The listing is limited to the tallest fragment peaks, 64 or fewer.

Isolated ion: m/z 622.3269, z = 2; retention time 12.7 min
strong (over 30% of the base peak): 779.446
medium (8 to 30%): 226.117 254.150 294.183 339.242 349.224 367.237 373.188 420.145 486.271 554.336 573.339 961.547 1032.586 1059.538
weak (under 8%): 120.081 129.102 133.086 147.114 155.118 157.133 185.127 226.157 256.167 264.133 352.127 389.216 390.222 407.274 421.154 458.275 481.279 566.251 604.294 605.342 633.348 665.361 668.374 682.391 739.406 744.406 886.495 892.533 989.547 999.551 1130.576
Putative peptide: IAS(ph)IPQFLFK, 0.50; or IAS(ph)LPQFLFK, 0.50
Observed mass: 1242.639 Da
Ions assigned, taking the likeliest candidate: {"147.114": "y1 +K", "294.183": "y2 +F", "554.336": "y4 +FL", "682.391": "y5 +Q", "779.446": "y6 +P", "390.222": "y6^2", "892.533": "y7 +I", "1059.538": "y8 +S(ph)", "1130.576": "y9 +A", "185.127": "b2 +IA", "352.127": "b3 +S(ph)", "129.102": "y1-18", "665.361": "y5-17", "961.547": "y8-98", "481.279": "y8-98^2", "1032.586": "y9-98", "254.150": "b3-98", "367.237": "b4-98", "739.406": "b7-98", "999.551": "b9-98", "157.133": "a2", "573.339": "parent-98^2", "373.188": "PQF internal", "486.271": "IPQF internal", "120.081": "immonium F"}

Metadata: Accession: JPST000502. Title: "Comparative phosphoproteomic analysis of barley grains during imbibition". Conditions of this sample: organism: Hordeum vulgare; strain: Golden Promise; material: embryo; extract: phosphopeptide enrichment (HAMMOC, titania). The peptides come from proteins digested with trypsin. What were the spectra measured on? TripleTOF 5600.